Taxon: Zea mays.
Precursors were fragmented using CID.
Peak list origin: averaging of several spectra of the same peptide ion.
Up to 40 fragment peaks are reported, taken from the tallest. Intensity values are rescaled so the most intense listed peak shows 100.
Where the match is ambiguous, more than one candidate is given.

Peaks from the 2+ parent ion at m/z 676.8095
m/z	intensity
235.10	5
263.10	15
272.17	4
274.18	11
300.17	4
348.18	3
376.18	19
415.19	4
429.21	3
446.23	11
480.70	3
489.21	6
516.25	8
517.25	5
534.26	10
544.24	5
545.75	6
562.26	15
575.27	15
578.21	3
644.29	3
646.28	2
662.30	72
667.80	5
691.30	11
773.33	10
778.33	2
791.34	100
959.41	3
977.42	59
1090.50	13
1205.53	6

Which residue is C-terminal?
Arginine (R)

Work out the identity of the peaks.
y(2) 274.18
y(4) 446.23
y(5) 575.27
y(6) 662.30
y(7) 791.34
y(8) 977.42
y(8)^2+ 489.21
y(9) 1090.50
y(9)^2+ 545.75
y(10) 1205.53
b(2) 263.10
b(3) 376.18
b(4) 562.26
b(5) 691.30
b(6) 778.33
y(4)-NH3 429.21
y(6)-H2O 644.29
y(7)-H2O 773.33
y(8)-H2O 959.41
y(8)-NH3^2+ 480.70
a(2) 235.10
a(3) 348.18
a(4) 534.26
parent-H2O^2+ 667.80
internal-LW-CO 272.17
internal-LW 300.17
internal-DLW 415.19
internal-DLWE 544.24

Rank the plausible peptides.
FDLWESEGDVR, 99%